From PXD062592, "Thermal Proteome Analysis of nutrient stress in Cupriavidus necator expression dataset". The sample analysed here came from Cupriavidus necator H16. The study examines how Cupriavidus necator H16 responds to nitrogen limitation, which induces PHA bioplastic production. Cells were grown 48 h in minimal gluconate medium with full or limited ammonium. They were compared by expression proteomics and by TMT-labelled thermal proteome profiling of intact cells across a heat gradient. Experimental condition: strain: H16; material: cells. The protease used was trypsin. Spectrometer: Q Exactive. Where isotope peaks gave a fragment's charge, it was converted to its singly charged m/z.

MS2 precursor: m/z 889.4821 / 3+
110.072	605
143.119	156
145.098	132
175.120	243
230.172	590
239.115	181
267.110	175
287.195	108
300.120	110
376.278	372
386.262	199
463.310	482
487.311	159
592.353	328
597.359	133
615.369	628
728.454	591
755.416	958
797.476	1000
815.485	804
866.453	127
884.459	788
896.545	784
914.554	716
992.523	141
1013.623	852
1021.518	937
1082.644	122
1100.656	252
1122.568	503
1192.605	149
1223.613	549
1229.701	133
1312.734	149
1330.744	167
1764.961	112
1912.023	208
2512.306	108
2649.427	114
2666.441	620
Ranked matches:
1) [TMT6plex]-GVTQISVVSETITTHEYESK[TMT6plex] | 99%
PTMs: a TMT 6/10/11-plex tag on the N-terminus and a TMT 6/10/11-plex tag on K20; Chemical formula: C111[13C]8H194N26[15N]2O40; Monoisotopic mass: 2665.4216 Da; Mass error: +1.1 ppm; Intensity explained: 93%; Backbone bonds with an ion: 19 of 19; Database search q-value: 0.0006; Observed mass: 2665.424 Da
Fragment ions: 797.48 = b6-18, 755.42 = y4, 1021.52 = y6, 1013.62 = b8, 815.49 = b6, 884.46 = y5, 896.55 = b7-18, 914.55 = b7, 615.37 = b4, 2666.44 = p, 110.07 = H immonium, 728.45 = b5, 230.17 = whole tag, 1223.61 = y8, 1122.57 = y7, 463.31 = y2, 376.28 = y1, 592.35 = y3, 1100.66 = b9, 1912.02 = b16, 386.26 = b2, 239.12 = internal TH, 267.11 = internal HE, 1330.74 = b11, 487.31 = b3, 1312.73 = b11-18, 597.36 = b4-18, 1229.70 = b10, 866.45 = y5-18, 1082.64 = b9-18, 1764.96 = b15-18, 287.20 = b1